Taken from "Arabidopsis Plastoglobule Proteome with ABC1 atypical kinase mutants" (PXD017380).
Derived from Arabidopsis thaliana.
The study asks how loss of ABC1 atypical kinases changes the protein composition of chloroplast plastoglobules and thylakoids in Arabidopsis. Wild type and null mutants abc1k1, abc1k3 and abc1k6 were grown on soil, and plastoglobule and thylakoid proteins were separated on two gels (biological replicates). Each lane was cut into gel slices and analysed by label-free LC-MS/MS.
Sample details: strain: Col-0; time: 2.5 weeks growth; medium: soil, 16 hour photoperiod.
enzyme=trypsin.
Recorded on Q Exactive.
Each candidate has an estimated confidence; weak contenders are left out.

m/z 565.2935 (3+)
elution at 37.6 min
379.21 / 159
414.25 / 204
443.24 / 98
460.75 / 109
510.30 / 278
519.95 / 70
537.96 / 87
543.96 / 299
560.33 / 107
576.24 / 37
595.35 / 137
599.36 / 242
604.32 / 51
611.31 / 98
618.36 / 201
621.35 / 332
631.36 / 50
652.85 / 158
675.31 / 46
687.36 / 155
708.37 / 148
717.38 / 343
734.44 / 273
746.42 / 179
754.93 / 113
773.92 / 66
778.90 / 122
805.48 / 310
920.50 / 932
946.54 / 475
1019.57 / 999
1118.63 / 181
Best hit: M[+15.9949]IEDAVVDALNKGFR
Confidence: high
Modifications: oxidation on M1; Calculated mass: 1692.8505 Da; Precursor error: +4.8 ppm; Bond coverage: 11 of 14; Stretches of unproven order: N11-K12, G13-R15
Peaks accounted for: 379.21 (y3), 460.75 (y8++), 510.30 (y9++), 543.96 (prec-CH4SO+++), 576.24 (b5), 595.35 (y11++), 604.32 (y5-NH3), 621.35 (y5), 652.85 (y12++), 675.31 (b6), 708.37 (y13-H2O++), 717.38 (y13++), 734.44 (y6), 773.92 (y14++), 805.48 (y7), 920.50 (y8), 1019.57 (y9), 1118.63 (y10)